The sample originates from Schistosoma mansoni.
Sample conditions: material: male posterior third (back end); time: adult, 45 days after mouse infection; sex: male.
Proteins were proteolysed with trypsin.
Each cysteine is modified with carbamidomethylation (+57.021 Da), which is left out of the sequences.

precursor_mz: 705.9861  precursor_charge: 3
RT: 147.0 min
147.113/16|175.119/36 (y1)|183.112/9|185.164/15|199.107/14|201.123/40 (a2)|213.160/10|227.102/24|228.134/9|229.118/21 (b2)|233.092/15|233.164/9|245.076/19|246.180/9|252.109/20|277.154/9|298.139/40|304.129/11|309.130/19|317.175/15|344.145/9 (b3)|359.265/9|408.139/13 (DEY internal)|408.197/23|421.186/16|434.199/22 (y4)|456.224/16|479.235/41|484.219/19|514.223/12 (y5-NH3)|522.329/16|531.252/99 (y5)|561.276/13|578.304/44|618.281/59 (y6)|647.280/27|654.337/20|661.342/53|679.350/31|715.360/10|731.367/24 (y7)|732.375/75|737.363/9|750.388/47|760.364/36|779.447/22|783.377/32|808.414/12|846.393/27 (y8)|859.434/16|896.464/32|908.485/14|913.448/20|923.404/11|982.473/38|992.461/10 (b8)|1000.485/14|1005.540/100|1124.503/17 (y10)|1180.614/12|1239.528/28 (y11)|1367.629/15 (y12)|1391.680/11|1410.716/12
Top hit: VEDEYLKDFMDLSPSGDR
Confidence: 99%
Mods: none
Molecular formula: C91H138N22O34S
Calculated mass: 2114.9467 Da
Intensity explained: 28%
Backbone bonds with an ion: 11 of 17
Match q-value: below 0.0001
Neutral mass: 2114.936 Da
Residues the ladder does not order: V1-E2, E4-L6, F9-M10, S15-D17